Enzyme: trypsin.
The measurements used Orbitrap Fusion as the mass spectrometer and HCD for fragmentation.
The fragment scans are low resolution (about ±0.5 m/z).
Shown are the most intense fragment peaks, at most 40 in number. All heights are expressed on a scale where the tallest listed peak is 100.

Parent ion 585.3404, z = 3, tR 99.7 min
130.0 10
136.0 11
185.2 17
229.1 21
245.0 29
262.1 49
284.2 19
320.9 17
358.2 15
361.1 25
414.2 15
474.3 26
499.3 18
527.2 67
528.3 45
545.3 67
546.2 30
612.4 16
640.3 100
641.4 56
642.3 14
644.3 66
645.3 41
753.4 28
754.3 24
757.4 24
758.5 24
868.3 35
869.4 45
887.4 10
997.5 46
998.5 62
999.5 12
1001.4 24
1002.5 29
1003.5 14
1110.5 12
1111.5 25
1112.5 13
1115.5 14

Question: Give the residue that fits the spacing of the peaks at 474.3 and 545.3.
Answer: With a residue mass of 71.0, alanine (A) matches the gap of 71.0.

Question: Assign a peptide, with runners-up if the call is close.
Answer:
  REQLLLDELVALVDK (0.99)

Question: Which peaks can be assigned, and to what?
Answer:
130.0,y1-NH3
245.0,y2-NH3
262.1,y2
320.9,b5++
361.1,y3
414.2,b3
474.3,y4
499.3,b8++ or a4
527.2,b4
545.3,y5
546.2,y5 13C
640.3,b5
644.3,y6
753.4,b6
757.4,y7
868.3,b7
869.4,y8-NH3
997.5,b8
1001.4,y9
1110.5,b9

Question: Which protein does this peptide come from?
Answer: EH domain-binding protein 1 (Ehbp1, Q69ZW3), residues 1174 to 1188.